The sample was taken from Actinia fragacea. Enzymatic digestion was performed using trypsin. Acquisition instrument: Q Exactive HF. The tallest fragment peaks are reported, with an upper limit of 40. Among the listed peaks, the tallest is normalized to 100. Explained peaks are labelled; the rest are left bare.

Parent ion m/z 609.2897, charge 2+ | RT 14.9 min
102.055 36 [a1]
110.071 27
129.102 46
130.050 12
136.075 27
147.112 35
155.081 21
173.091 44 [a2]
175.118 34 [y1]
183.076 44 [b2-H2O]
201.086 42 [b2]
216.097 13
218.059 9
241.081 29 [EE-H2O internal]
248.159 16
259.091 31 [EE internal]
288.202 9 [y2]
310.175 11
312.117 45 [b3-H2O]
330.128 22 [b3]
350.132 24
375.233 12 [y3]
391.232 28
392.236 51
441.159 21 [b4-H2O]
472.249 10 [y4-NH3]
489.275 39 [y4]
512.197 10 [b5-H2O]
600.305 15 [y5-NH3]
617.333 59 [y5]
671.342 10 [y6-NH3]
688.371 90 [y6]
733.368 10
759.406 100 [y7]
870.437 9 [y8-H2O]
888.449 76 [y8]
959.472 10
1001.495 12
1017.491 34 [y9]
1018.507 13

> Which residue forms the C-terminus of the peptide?
Residue: arginine (R).

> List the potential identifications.
EAEEAAQNSLR (confidence 0.99)

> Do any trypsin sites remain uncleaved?
No.

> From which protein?
Adenylate kinase 7-like (LOC116302742, A0A6P8IMA0, Actinia tenebrosa), residues 627 to 637.

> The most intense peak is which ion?
The ion at m/z 759.406 is y7, corresponding to the last 7 residues (AAQNSLR), charge 1+.

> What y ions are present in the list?
y1, y2, y3, y4, y5, y6, y7, y8 and y9.